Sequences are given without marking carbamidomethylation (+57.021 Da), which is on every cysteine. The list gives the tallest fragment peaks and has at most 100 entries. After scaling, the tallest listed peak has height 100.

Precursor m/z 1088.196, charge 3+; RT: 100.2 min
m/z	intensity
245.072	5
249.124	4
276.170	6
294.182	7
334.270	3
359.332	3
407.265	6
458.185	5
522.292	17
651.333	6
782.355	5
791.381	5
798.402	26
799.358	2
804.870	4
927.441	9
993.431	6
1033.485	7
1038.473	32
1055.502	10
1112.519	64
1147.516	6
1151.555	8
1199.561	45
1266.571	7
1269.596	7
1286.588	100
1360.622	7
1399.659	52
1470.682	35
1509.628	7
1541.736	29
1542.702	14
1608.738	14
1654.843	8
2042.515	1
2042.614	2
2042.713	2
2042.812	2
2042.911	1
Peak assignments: 294.182 (y2+ +FK), 407.265 (y3+ +L), 522.292 (y4+ +D), 651.333 (y5+ +E), 798.402 (y6+ +F), 927.441 (y7+ +E), 1055.502 (y8+ +Q), 1112.519 (y9+ +G), 1199.561 (y10+ +S), 1286.588 (y11+ +S), 1399.659 (y12+ +L), 1470.682 (y13+ +A), 1541.736 (y14+ +A), 1654.843 (y15+ +I), 1038.473 (b8+), 1151.555 (b9+ +I), 1608.738 (b14+), 804.870 (b14++), 276.170 (y2-H2O+), 458.185 (int DNID)
Ranking: {"LFKEYQDNIDEGGVIAALSSGQEFEDLFK": "99%"}
PTMs: none; Theoretical neutral mass: 3261.5718 Da; Share of listed intensity explained: 83%; Source protein: J domain-containing protein (SMACR_02255, A0A8S8ZEA3); Organism: Sordaria macrospora; Order taken from the database: L1-N8, D10-V14, F28-K29

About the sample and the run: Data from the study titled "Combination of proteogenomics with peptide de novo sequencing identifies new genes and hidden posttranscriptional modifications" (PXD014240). In terms of species, the sample is from Sordaria macrospora. Experimental condition: strain: R19027 (wild type); genotype: wild type; genome: PRJNA391581; material: mycelium; time: 7 days; medium: BMM liquid medium; method: trypsin digestion, pH 8. Digestion was done with trypsin.